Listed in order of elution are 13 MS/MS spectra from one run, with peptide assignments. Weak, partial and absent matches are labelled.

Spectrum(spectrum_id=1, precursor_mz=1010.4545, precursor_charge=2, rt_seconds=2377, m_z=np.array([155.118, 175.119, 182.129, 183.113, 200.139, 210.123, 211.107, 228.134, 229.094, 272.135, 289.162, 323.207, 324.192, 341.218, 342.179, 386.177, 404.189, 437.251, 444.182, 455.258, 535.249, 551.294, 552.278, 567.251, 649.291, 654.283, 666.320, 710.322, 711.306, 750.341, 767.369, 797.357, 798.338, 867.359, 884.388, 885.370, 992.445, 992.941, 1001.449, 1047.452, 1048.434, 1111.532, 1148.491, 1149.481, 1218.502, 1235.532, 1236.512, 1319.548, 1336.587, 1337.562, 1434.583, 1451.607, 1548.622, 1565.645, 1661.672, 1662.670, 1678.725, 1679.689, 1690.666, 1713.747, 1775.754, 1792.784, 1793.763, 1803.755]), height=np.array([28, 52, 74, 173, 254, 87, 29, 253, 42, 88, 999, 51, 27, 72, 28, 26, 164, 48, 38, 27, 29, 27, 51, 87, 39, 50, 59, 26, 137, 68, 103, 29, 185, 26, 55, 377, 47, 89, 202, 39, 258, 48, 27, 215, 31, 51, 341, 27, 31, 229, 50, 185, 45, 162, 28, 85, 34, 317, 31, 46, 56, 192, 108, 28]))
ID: QVINNNTSTYSSGSYN[Deamidated]NR
Posterior probability: 99%
Error: +0.7 ppm; Intensity explained: 85%; Taxon: Segatella baroniae
Ions assigned: y1 175.119 | a2 200.139 | b2-H2O 210.123 | b2-NH3 211.107 | b2 228.134 | internal NN 229.094 | y2-NH3 272.135 | y2 289.162 | b3-H2O 323.207 | b3-NH3 324.192 | b3 341.218 | internal INN 342.179 | y3-H2O 386.177 | y3 404.189 | b4-H2O 437.251 | internal NNNT 444.182 | b4 455.258 | b5-H2O 551.294 | b5-NH3 552.278 | y4 567.251 | y5 654.283 | b6-NH3 666.320 | y6 711.306 | b7-NH3 767.369 | y7 798.338 | y8-H2O 867.359 | y8 885.370 | precursor-H2O++ 1001.449 | y9 1048.434 | y10 1149.481 | y11-H2O 1218.502 | y11 1236.512 | y12-H2O 1319.548 | y12 1337.562 | y13-NH3 1434.583 | y13 1451.607 | y14-NH3 1548.622 | y14 1565.645 | y15-H2O 1661.672 | y15-NH3 1662.670 | y15 1679.689 | b16-H2O 1713.747 | y16-NH3 1775.754 | y16 1792.784

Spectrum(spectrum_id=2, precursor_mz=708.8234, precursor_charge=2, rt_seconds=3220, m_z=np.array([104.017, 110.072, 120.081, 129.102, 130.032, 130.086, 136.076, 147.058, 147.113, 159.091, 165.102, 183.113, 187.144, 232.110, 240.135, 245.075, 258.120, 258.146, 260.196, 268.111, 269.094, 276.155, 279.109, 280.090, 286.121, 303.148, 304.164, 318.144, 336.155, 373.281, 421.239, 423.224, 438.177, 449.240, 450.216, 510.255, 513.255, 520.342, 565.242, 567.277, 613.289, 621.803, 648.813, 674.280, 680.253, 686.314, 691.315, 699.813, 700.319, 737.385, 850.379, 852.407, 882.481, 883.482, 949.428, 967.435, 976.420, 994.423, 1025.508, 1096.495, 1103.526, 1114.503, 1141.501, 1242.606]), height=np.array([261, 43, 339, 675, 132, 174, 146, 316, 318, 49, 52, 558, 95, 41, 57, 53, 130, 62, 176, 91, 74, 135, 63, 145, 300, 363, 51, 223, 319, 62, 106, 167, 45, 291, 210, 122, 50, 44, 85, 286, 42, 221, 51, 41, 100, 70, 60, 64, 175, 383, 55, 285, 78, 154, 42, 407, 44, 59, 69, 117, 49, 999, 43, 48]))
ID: C[Propionamide]KFDDGLGSFEK
Posterior probability: 90%
Error: -4.8 ppm; Intensity explained: 61%; Taxon: Segatella baroniae
Ions assigned: imm(F) 120.081 | y1-H2O 129.102 | y1-NH3 130.086 | a1 147.058 | y1 147.113 | y2-H2O 258.146 | y2 276.155 | b2-NH3 286.121 | b2 303.148 | y3 423.224 | b3 450.216 | y4 510.255 | b4 565.242 | y5 567.277 | y11-NH3++ 613.289 | y11++ 621.803 | precursor-NH3++ 700.319 | y7 737.385 | b7 850.379 | y8 852.407 | y9-H2O 949.428 | y9 967.435 | b9-H2O 976.420 | b9 994.423 | y10-H2O 1096.495 | y10 1114.503 | b10 1141.501 | y11 1242.606

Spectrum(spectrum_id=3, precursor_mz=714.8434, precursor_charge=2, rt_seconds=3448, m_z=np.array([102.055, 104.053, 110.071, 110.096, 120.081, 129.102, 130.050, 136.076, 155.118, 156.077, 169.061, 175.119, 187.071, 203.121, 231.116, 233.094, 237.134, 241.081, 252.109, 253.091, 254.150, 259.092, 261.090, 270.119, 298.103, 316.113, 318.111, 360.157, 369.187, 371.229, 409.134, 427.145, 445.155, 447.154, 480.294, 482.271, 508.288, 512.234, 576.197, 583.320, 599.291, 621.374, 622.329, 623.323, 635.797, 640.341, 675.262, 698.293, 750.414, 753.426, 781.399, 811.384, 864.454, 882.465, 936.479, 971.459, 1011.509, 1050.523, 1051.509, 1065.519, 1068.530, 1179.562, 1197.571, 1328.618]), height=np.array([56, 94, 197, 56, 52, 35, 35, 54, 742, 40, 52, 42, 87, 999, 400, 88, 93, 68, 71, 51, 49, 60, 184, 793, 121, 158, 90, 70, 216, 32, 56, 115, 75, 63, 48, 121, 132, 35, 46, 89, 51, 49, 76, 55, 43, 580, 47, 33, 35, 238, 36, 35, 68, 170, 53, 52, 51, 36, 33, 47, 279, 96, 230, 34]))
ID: VMEGEEIGTLVHN picked at isotope +1
Posterior probability: 99%
Intensity explained: 76%; Taxon: Segatella baroniae
Ions assigned: imm(E) 102.055 | imm(M) 104.053 | imm(H) 110.071 | internal EG-H2O 169.061 | internal EG 187.071 | a2 203.121 | b2 231.116 | internal ME-CO 233.094 | internal VH 237.134 | internal EE-H2O 241.081 | y2-H2O 252.109 | y2-NH3 253.091 | internal EE 259.092 | internal ME 261.090 | y2 270.119 | internal EGE-H2O 298.103 | internal EGE 316.113 | internal MEG 318.111 | b3 360.157 | y3 369.187 | internal GTLV 371.229 | internal EGEE 445.155 | internal MEGE 447.154 | y4 482.271 | y5 583.320 | y11++ 599.291 | y6-H2O 622.329 | y6 640.341 | b6 675.262 | y7 753.426 | y8-H2O 864.454 | y8 882.465 | y9 1011.509 | y10-H2O 1050.523 | y10-NH3 1051.509 | y10 1068.530 | y11-H2O 1179.562 | y11 1197.571 | y12 1328.618

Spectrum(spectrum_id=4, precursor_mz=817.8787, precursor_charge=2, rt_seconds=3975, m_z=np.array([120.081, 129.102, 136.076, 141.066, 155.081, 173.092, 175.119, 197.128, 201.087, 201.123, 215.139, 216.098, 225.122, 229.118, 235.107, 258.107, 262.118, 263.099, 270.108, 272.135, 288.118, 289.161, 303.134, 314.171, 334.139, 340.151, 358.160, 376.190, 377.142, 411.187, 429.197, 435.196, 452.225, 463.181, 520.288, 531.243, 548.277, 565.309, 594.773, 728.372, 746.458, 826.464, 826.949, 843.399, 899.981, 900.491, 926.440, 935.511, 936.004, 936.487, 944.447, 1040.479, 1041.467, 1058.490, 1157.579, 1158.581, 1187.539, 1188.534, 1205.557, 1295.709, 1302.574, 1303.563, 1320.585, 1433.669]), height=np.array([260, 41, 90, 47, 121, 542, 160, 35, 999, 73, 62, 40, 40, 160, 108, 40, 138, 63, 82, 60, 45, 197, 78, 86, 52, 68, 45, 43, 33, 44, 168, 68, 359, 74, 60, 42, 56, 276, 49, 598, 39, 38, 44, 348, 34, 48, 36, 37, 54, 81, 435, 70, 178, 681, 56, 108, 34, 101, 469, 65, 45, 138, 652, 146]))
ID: AEIDFNTDYLYNR picked at isotope +1
Posterior probability: 99%
Intensity explained: 83%; Taxon: Segatella baroniae
Ions assigned: imm(F) 120.081 | imm(Y) 136.076 | a2 173.092 | y1 175.119 | b2 201.087 | internal ID-CO 201.123 | internal NT 216.098 | internal ID 229.118 | internal FN 262.118 | y2-NH3 272.135 | y2 289.161 | b3 314.171 | internal EID-H2O 340.151 | internal EID 358.160 | internal DFN 377.142 | b4-H2O 411.187 | b4 429.197 | y3-NH3 435.196 | y3 452.225 | y4-NH3 548.277 | y4 565.309 | y9-NH3++ 594.773 | y5 728.372 | y6 843.399 | y7-H2O 926.440 | y7 944.447 | y8-H2O 1040.479 | y8-NH3 1041.467 | y8 1058.490 | y9-H2O 1187.539 | y9-NH3 1188.534 | y9 1205.557 | y10-H2O 1302.574 | y10-NH3 1303.563 | y10 1320.585 | y11 1433.669

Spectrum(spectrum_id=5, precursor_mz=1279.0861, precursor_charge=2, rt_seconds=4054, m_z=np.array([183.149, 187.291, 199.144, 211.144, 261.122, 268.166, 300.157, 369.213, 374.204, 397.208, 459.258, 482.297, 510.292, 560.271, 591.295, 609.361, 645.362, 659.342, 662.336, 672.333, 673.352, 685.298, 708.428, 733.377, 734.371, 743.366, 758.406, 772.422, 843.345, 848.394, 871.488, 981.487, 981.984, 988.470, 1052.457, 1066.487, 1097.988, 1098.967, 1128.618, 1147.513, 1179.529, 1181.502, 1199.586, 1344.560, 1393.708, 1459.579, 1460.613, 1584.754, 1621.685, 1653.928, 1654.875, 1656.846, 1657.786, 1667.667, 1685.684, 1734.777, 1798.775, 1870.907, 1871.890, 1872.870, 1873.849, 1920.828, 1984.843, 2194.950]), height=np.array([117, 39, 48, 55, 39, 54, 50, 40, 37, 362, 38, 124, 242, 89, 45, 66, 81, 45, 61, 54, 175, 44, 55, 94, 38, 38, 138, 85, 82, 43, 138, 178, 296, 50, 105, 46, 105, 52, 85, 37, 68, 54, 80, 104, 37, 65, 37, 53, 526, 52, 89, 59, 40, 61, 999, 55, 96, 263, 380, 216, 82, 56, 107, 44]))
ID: VVYPIGEIPEDYEGM[Oxidation]DAAEESVK picked at isotope +1
Posterior probability: 99%
Intensity explained: 54%; Taxon: Segatella baroniae
Ions assigned: b2 199.144 | internal PIG 268.166 | internal IGE 300.157 | internal YPI 374.204 | internal PIGE 397.208 | b4 459.258 | internal PIGEI 510.292 | y5 591.295 | y6 662.336 | y7 733.377 | b7 758.406 | y15++ 843.345 | y8 848.394 | b8 871.488 | y10 1052.457 | y20++ 1097.988 | y21-CH4SO++ 1147.513 | y21++ 1179.529 | y11 1181.502 | y12 1344.560 | y13 1459.579 | y15-CH4SO 1621.685 | y15-H2O 1667.667 | y15 1685.684 | y16-CH4SO 1734.777 | y16 1798.775 | y18-CH4SO 1920.828 | y18 1984.843 | y20 2194.950

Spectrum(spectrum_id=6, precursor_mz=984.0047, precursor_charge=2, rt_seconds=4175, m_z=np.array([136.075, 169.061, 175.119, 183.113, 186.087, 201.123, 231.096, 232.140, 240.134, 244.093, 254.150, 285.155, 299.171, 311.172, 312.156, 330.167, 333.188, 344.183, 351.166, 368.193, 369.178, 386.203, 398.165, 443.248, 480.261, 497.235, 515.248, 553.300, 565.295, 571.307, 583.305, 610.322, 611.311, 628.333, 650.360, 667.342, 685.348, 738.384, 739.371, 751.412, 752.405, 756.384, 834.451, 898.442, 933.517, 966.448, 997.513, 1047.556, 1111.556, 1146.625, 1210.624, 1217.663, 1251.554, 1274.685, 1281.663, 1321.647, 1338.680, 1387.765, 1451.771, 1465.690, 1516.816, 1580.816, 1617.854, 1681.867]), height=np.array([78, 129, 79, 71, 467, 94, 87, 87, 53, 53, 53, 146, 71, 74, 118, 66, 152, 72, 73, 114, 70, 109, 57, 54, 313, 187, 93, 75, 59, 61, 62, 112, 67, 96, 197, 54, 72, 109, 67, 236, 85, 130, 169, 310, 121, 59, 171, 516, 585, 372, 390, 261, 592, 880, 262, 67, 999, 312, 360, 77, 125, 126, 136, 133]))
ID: GQVTELGAVNVM[Oxidation]TGIFTGR picked at isotope +1
Posterior probability: 99%
Intensity explained: 86%; Taxon: Segatella baroniae
Ions assigned: b2-NH3 169.061 | y1 175.119 | internal VT-H2O 183.113 | b2 186.087 | internal VT 201.123 | internal TE 231.096 | y2 232.140 | b3 285.155 | internal VTE-H2O 312.156 | internal VTE 330.167 | y3 333.188 | internal TEL 344.183 | b4-H2O 368.193 | b4-NH3 369.178 | b4 386.203 | internal VTEL 443.248 | y4 480.261 | b5-H2O 497.235 | b5 515.248 | b6-H2O 610.322 | b6-NH3 611.311 | b6 628.333 | y6 650.360 | b7-H2O 667.342 | b7 685.348 | b8-H2O 738.384 | b8-NH3 739.371 | y7 751.412 | b8 756.384 | y8-CH4SO 834.451 | y8 898.442 | y9-CH4SO 933.517 | y9 997.513 | y10-CH4SO 1047.556 | y10 1111.556 | y11-CH4SO 1146.625 | y11 1210.624 | y12-CH4SO 1217.663 | y13-CH4SO 1274.685 | y12 1281.663 | y13-NH3 1321.647 | y13 1338.680 | y14-CH4SO 1387.765 | y14 1451.771 | y15-CH4SO 1516.816 | y15 1580.816 | y16-CH4SO 1617.854 | y16 1681.867

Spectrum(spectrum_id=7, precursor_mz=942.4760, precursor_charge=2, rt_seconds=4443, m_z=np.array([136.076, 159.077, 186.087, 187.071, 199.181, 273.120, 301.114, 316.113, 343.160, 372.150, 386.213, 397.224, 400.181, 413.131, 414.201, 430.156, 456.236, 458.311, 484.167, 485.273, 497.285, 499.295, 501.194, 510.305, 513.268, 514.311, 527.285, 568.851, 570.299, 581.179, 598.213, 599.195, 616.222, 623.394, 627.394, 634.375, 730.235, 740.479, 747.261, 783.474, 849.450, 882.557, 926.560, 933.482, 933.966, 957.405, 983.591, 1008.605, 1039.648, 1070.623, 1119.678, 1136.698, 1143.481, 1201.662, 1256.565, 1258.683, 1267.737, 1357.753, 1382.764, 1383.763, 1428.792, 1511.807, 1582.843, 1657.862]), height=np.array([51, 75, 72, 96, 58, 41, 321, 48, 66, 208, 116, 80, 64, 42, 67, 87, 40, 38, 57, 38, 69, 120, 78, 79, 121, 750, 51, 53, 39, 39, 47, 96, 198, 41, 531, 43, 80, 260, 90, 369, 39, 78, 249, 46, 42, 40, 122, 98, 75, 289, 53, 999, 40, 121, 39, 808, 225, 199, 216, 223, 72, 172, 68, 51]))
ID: DANAEDMPLWILPNRK picked at isotope +1
Posterior probability: 99%
Intensity explained: 64%; Taxon: Segatella baroniae
Ions assigned: a2 159.077 | internal AN 186.087 | b2 187.071 | a3 273.120 | b3 301.114 | internal AED 316.113 | b4 372.150 | internal PLW 397.224 | internal NAED 430.156 | b5-NH3 484.167 | y4-NH3 497.285 | b5 501.194 | internal PLWI 510.305 | y4 514.311 | y9++ 568.851 | b6-H2O 598.213 | b6-NH3 599.195 | b6 616.222 | internal PLWIL 623.394 | y5 627.394 | y10++ 634.375 | b7-NH3 730.235 | y6 740.479 | b7 747.261 | y7 926.560 | b9 957.405 | y8 1039.648 | y9-NH3 1119.678 | y9 1136.698 | b10 1143.481 | b11 1256.565 | y10 1267.737 | y11 1382.764 | y11 13C 1383.763 | y12 1511.807 | y13 1582.843

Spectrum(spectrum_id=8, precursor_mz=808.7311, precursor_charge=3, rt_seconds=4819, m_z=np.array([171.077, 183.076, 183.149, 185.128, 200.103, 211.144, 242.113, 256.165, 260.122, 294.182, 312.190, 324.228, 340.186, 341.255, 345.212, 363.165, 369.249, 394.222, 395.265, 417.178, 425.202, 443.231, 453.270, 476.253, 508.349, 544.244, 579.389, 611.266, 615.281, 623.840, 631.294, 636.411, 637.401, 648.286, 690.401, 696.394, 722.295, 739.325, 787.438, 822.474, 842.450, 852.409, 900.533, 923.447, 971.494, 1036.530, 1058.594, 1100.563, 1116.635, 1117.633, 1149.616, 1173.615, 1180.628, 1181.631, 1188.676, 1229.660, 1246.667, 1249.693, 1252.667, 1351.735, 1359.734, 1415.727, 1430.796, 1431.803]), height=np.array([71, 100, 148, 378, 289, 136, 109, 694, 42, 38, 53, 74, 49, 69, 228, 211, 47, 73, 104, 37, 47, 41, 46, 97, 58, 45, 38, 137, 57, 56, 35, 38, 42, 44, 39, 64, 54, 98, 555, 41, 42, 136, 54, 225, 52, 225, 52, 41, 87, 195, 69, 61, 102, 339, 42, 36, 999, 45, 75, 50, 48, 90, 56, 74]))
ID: STAIEEFTWNADGTIPTIMPTK picked at isotope +1
Posterior probability: 85%
Alternative assignments: other (15%)
Intensity explained: 17%; Taxon: Segatella baroniae
Ions assigned: b2-H2O 171.077 | b3-H2O 242.113 | b3 260.122 | y3 345.212 | y7++ 394.222 | y4 476.253 | b6 631.294 | y7 787.438 | y10 1058.594 | y11 1173.615

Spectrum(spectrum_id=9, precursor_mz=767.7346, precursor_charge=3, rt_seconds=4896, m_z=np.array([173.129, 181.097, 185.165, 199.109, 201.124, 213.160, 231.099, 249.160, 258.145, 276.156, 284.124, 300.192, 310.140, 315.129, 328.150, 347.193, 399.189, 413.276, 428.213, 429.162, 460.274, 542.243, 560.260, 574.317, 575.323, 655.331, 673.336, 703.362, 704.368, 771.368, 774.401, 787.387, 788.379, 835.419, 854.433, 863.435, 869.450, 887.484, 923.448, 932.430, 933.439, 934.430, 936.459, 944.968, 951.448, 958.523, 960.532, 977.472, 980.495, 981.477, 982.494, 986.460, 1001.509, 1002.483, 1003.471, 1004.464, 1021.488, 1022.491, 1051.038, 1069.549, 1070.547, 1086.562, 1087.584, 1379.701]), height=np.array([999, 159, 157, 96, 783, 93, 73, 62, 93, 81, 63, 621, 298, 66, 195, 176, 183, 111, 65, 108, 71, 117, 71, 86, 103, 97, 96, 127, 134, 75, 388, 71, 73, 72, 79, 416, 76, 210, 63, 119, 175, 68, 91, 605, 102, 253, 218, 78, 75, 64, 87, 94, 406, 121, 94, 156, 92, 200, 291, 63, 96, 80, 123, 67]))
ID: unknown

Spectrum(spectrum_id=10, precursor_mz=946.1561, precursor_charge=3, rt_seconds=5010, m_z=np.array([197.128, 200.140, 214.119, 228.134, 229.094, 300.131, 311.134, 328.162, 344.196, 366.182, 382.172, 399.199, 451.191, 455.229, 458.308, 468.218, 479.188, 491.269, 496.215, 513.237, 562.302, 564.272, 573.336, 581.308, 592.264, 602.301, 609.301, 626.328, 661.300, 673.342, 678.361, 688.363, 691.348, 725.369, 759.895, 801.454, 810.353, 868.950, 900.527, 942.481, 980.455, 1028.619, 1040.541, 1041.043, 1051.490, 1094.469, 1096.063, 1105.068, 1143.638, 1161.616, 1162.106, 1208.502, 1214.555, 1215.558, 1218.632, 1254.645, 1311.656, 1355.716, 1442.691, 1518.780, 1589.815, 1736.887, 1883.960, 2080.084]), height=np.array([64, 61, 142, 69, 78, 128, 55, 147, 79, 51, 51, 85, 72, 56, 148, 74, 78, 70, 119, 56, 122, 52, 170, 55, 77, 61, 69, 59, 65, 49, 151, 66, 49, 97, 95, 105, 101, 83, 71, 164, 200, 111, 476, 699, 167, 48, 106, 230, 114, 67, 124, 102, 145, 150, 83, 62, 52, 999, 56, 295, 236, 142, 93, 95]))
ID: VNNANIEPVFFAYPDDKVLDDLVAR picked at isotope +2
Posterior probability: 99%
Intensity explained: 77%; Taxon: Segatella baroniae
Ions assigned: internal PV 197.128 | internal NI-CO 200.140 | b2 214.119 | internal NI 228.134 | internal NN 229.094 | internal NNA 300.131 | b3-NH3 311.134 | b3 328.162 | internal PVF 344.196 | internal FFA 366.182 | b4-NH3 382.172 | b4 399.199 | y4 458.308 | internal PVFF 491.269 | b5-NH3 496.215 | b5 513.237 | internal PVFFA 562.302 | y5 573.336 | b6-NH3 609.301 | b6 626.328 | y12++ 678.361 | y6 688.363 | internal PVFFAY 725.369 | y13++ 759.895 | y7 801.454 | y15++ 868.950 | y8 900.527 | y16++ 942.481 | y9 1028.619 | y18++ 1040.541 | y18++ 13C 1041.043 | y19-H2O++ 1096.063 | y19++ 1105.068 | y10 1143.638 | y20++ 1161.616 | y21++ 1218.632 | y12 1355.716 | y13 1518.780 | y14 1589.815 | y15 1736.887 | y16 1883.960 | y18 2080.084

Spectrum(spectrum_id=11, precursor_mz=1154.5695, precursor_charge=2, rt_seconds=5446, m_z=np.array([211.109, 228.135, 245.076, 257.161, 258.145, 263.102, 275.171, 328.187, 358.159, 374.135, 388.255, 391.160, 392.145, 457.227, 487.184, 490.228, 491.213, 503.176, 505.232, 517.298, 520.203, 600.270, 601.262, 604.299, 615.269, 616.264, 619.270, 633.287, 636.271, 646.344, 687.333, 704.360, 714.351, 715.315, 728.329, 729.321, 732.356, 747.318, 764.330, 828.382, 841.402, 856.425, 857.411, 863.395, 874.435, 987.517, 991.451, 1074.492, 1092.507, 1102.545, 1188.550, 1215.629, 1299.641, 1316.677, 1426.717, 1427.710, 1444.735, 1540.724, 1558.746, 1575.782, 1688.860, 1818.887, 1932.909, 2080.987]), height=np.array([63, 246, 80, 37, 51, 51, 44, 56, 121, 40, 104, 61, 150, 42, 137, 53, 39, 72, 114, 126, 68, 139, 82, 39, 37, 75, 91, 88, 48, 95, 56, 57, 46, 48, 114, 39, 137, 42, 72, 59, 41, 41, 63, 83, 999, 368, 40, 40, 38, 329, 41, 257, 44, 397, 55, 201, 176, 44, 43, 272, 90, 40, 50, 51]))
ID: VQFDELMQTLDLPMEELQK picked at isotope +1
Posterior probability: 99%
Intensity explained: 85%; Taxon: Segatella baroniae
Ions assigned: b2-NH3 211.109 | b2 228.135 | internal DE 245.076 | y2-H2O 257.161 | y2-NH3 258.145 | internal FD 263.102 | y2 275.171 | internal DEL 358.159 | internal FDE-H2O 374.135 | y3 388.255 | internal QFD 391.160 | internal FDE 392.145 | internal PMEE 487.184 | b4 490.228 | internal FDEL 505.232 | y4 517.298 | internal QFDE 520.203 | internal PMEEL 600.270 | b5-H2O 601.262 | b5 619.270 | y5 646.344 | a6 704.360 | b6-H2O 714.351 | internal PMEELQ 728.329 | b6 732.356 | y7-H2O 856.425 | y7-NH3 857.411 | b7 863.395 | y7 874.435 | y8 987.517 | b8 991.451 | b9-H2O 1074.492 | b9 1092.507 | y9 1102.545 | b10-NH3 1188.550 | y10 1215.629 | y11-NH3 1299.641 | y11 1316.677 | y12-H2O 1426.717 | y12-NH3 1427.710 | y12 1444.735 | y13-NH3 1558.746 | y13 1575.782 | y14 1688.860

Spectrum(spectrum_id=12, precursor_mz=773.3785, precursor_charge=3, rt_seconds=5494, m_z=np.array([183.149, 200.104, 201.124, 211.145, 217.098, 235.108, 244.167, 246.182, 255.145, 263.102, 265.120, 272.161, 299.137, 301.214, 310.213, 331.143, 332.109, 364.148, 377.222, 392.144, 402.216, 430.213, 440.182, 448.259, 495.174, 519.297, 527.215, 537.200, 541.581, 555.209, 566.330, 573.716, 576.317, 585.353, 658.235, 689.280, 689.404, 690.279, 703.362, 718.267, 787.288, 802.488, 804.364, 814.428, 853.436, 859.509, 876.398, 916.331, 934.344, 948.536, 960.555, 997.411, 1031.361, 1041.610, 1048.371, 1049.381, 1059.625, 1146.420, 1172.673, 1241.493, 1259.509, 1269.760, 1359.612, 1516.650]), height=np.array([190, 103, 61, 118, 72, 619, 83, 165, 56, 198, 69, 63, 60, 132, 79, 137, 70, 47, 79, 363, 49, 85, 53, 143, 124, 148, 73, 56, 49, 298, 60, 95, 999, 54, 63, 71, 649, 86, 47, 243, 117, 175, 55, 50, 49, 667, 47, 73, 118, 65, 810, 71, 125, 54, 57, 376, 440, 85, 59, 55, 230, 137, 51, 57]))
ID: N[Deamidated]FEYYSEDPIVTGLIGAAMVK
Posterior probability: 98%
Error: -2.2 ppm; Intensity explained: 85%; Taxon: Segatella baroniae
Ions assigned: internal PI-CO 183.149 | internal GAA 200.104 | internal VT 201.124 | internal PI 211.145 | a2 235.108 | y2 246.182 | b2 263.102 | internal TGL 272.161 | internal PIV 310.213 | internal GAAM 331.143 | internal SED 332.109 | a3 364.148 | y3 377.222 | b3 392.144 | internal FEY 440.182 | y4 448.259 | internal YSED 495.174 | y5 519.297 | a4 527.215 | b4-H2O 537.200 | b4 555.209 | y6 576.317 | y7 689.404 | a5 690.279 | b5 718.267 | b6-H2O 787.288 | y8 802.488 | y9 859.509 | b7-H2O 916.331 | b7 934.344 | y10 960.555 | b8-H2O 1031.361 | y11-H2O 1041.610 | b8 1049.381 | y11 1059.625 | b9 1146.420 | b10-H2O 1241.493 | b10 1259.509 | y13 1269.760 | b13 1516.650

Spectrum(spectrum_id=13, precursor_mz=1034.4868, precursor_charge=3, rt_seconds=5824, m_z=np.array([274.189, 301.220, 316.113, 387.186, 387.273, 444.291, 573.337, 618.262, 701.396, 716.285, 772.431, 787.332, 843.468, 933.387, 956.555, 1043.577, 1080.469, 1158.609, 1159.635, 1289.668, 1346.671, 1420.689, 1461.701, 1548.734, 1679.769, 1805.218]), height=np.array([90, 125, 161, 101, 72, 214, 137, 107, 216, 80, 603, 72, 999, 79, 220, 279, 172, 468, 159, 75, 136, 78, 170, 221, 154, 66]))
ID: AEDVTSMAQFIQVMSDGMDSIAAQEGIVR picked at isotope +2
Posterior probability: 99%
Intensity explained: 91%; Taxon: Segatella baroniae
Ions assigned: y2 274.189 | b3 316.113 | internal DSIA 387.186 | y3 387.273 | y4 444.291 | y5 573.337 | y6 701.396 | b7-H2O 716.285 | y7 772.431 | b8-H2O 787.332 | y8 843.468 | b9 933.387 | y9 956.555 | y10 1043.577 | b10 1080.469 | y11 1158.609 | y12 1289.668 | y13 1346.671 | b13 1420.689 | y14 1461.701 | y15 1548.734 | y16 1679.769

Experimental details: The sample under study is from Segatella baroniae B14. The sample: strain: B14; material: cells; medium: M2-B. Protease for the digest: trypsin. Setup: Q Exactive HF, HCD.